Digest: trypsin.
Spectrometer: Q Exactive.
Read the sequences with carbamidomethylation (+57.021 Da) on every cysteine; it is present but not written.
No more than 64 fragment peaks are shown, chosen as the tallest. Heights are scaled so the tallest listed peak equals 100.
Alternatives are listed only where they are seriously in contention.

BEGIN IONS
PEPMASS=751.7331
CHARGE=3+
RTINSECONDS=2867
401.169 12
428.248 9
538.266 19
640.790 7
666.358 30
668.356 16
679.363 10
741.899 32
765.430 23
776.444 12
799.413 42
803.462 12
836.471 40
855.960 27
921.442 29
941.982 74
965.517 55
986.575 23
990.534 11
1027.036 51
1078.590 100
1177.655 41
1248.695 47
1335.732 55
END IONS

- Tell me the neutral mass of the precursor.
  2252.177 Da, where the mass equals 3 times (m/z − 1.00728).

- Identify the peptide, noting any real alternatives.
  SLGLGDLDFSAVIEAVKFSRE - 0.99

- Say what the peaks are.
    1078.59 y9
  941.98 y17++
  965.52 y8
  1335.73 y12
  1027.04 y19++
  1248.70 y11
  799.41 y14++
  1177.66 y10
  836.47 y7
  741.90 y13++
  666.36 y5
  855.96 y15++
  765.43 y6
  538.27 y4
  668.36 y12++
  401.17 int(GDLD)
  428.25 b5

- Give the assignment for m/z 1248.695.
  Peak m/z 1248.695 -> y11: the last 11 residues (AVIEAVKFSRE), charge 1+.

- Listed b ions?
  b5.

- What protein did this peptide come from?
  Glyoxylate/succinic semialdehyde reductase 1 (GLYR1, Q9LSV0), residues 269 to 289; number of other genes with the same peptide: 2.